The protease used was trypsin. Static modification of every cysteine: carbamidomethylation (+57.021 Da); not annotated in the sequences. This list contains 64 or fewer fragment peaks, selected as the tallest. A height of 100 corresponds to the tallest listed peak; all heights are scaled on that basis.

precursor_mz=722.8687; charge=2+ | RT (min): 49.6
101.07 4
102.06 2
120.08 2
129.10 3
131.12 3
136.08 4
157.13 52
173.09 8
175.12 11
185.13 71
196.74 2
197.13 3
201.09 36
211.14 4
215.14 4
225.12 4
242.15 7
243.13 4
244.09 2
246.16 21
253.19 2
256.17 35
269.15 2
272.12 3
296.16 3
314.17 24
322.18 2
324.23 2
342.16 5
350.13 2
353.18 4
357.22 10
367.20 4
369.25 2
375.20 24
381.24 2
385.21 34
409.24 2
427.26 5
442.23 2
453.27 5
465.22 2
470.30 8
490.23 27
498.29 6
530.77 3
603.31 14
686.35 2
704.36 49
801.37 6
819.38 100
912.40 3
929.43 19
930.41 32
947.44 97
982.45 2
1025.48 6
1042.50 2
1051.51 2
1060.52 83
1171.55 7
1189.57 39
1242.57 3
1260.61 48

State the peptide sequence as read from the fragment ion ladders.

With a charge of 2+, the precursor at m/z 722.8687 amounts to 1443.723 Da as a neutral molecule.

y ions, from the C-terminus, starting at water plus a proton (19.018):
y1 175.12: +156.10 = R
y2 246.16: +71.04 = A
y3 375.20: +129.04 = E
y4 490.23: +115.03 = D
y5 603.31: +113.08 = L/I
y6 704.36: +101.05 = T
y7 819.38: +115.02 = D
y8 947.44: +128.06 = Q
y9 1060.52: +113.08 = L/I
y10 1189.57: +129.05 = E
y11 1260.61: +71.04 = A
Difference between MH+ and the last y ion: 184.12 = a gap, perhaps A + L/I

From a start of one proton (1.007), the b ions read from the N-terminal end:
b2 185.13: +184.12 = a gap, perhaps A + L/I
b3 256.17: +71.04 = A
b4 385.21: +129.04 = E
b5 498.29: +113.08 = L/I

So far the sequence reads <gap 184.12>AELQDTLDEAR, with masses in place of the unread parts. I and L are not distinguished.

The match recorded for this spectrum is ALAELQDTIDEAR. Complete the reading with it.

Gap 184.12 -> AL (184.121)
The peptide's calculated mass is 1443.721 Da.

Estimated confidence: almost certain
Fragment ions: y1 at 175.12, y2 at 246.16, y3 at 375.20, y4 at 490.23, y5 at 603.31, y6 at 704.36, y7 at 819.38, y8 at 947.44, y9 at 1060.52, y9^2 at 530.77, y10 at 1189.57, y11 at 1260.61, b2 at 185.13, b3 at 256.17, b4 at 385.21, b5 at 498.29, y6-18 at 686.35, y7-18 at 801.37, y8-18 at 929.43, y8-17 at 930.41, y8-18^2 at 465.22, y10-18 at 1171.55, b4-18 at 367.20, a2 at 157.13, a5 at 470.30, internal-AE-28 at 173.09, internal-TI-18 at 197.13, internal-AE at 201.09, internal-TI at 215.14, internal-EL-18 at 225.12, internal-LQ at 242.15, internal-EL at 243.13, internal-QD at 244.09, internal-LAE-18 at 296.16, internal-LAE at 314.17, internal-LAEL at 427.26, internal-AELQ at 442.23, immonium Q at 101.07, immonium E at 102.06